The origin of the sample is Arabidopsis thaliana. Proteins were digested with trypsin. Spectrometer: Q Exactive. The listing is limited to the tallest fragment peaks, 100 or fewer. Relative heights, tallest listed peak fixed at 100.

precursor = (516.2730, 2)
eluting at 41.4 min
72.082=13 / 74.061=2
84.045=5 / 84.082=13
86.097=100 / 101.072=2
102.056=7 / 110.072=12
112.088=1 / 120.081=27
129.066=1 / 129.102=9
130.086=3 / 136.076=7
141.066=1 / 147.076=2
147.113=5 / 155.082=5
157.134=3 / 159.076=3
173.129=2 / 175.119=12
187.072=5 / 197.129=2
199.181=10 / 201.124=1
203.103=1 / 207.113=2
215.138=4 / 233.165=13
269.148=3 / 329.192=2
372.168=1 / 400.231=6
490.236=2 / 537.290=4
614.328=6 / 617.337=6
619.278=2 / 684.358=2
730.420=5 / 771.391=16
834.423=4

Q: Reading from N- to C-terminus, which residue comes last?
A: It is arginine (R).

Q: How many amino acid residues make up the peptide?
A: Residue count: 9.

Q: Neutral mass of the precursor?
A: 1030.531 Da, found by subtracting 1.00728 from the m/z and multiplying the difference by 2.

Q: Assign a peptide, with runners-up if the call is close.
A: {"FISFHAGPR": "99%"}

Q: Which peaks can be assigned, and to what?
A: immonium L/I at 86.097, int. AG-CO at 101.072, immonium H at 110.072, immonium R-NH3 at 112.088, immonium F at 120.081, int. AG at 129.066, int. GP at 155.082, int. IS-CO at 173.129, y1 at 175.119, int. IS at 201.124, a2 at 233.165, y5++ at 269.148, y3 at 329.192, int. SFH at 372.168, y4 at 400.231, y5 at 537.290, y6 at 684.358, y7 at 771.391